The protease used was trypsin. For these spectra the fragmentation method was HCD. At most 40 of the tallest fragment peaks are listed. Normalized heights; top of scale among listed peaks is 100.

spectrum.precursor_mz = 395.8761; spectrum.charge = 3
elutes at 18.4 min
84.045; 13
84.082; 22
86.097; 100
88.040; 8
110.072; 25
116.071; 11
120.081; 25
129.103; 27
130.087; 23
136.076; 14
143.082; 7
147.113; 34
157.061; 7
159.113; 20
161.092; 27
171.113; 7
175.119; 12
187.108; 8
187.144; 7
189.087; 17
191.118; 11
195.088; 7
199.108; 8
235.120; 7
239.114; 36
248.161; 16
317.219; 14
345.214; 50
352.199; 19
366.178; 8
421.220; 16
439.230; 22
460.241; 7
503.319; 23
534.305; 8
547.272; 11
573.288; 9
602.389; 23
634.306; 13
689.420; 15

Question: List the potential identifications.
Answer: THLSLSSDPTK (0.99)

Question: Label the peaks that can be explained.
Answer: K-NH3 immonium at 84.082, L/I immonium at 86.097, D immonium at 88.040, H immonium at 110.072, y2-NH3++ at 116.071, y1-H2O+ at 129.103, y1-NH3+ at 130.087, y1+ at 147.113, PT-CO internal at 171.113, PT internal at 199.108, b2+ at 239.114, y2+ at 248.161, y3+ at 345.214, b3+ at 352.199, b4-H2O+ at 421.220, b4+ at 439.230, y4+ at 460.241, b5-H2O+ at 534.305, y5+ at 547.272, y6+ at 634.306

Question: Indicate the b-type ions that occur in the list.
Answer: b2, b3 and b4.

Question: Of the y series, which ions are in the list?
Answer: y1, y2, y3, y4, y5 and y6.

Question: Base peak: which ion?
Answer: m/z 86.097 represents L/I immonium, namely the immonium ion of leucine or isoleucine.

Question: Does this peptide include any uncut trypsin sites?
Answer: There are none.